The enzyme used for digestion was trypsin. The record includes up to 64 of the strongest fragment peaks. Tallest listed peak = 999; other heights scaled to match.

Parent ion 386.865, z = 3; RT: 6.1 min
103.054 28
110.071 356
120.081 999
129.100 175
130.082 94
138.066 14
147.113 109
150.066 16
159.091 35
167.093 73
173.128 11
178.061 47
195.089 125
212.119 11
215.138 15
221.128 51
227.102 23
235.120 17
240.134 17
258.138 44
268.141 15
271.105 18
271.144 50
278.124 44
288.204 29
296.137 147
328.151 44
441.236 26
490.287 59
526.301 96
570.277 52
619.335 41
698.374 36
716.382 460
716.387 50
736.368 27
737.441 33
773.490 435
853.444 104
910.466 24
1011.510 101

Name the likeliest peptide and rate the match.
FTGHPETLEK
Est. probability: 0.99

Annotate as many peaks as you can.
- y1, 147.113
- y4, 490.287
- y5, 619.335
- y6, 716.382
- y7, 853.444
- y8, 910.466
- y9, 1011.510
- y6-H2O, 698.374
- a2, 221.128
- int(GH-CO), 167.093
- int(GH), 195.089
- int(TL), 215.138
- int(PE), 227.102
- int(HP), 235.120
- int(TGH-H2O), 278.124
- int(TGH), 296.137
- int(PET), 328.151
- int(PETL), 441.236
- int(PETLE), 570.277
- immonium H, 110.071
- immonium F, 120.081